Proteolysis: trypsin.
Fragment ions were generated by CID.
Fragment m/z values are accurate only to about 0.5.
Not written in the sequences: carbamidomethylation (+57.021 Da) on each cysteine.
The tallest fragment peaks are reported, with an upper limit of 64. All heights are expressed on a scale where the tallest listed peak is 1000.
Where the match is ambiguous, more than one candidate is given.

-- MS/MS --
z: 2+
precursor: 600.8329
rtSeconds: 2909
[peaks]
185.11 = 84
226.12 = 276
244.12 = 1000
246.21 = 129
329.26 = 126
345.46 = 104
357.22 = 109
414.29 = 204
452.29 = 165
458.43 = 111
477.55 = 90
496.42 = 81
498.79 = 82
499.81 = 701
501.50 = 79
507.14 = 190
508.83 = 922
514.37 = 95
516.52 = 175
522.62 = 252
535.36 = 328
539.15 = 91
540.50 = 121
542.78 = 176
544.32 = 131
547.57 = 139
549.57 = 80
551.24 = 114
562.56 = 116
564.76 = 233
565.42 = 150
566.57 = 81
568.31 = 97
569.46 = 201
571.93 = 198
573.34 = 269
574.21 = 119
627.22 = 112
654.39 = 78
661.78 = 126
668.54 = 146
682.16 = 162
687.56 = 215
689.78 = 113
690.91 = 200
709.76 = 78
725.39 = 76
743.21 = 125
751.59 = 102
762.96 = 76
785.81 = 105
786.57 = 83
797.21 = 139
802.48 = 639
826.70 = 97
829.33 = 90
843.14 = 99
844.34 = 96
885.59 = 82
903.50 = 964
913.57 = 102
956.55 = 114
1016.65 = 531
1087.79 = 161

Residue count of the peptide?
11 residues in total.

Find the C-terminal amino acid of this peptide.
The residue is arginine (R).

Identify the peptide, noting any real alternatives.
#1 IALTDNS(fo)LVAR [probable]

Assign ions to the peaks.
m/z 185.11: b2
m/z 246.21: y2
m/z 345.46: y3
m/z 452.29: y8(2+)
m/z 458.43: y4
m/z 496.42: b5-H2O
m/z 499.81: y9-H2O(2+)
m/z 508.83: y9(2+)
m/z 514.37: b5
m/z 535.36: y10-H2O(2+)
m/z 573.34: y5
m/z 574.21: y5 iso1
m/z 687.56: y6
m/z 725.39: b7-H2O
m/z 802.48: y7
m/z 903.50: y8
m/z 1016.65: y9
m/z 1087.79: y10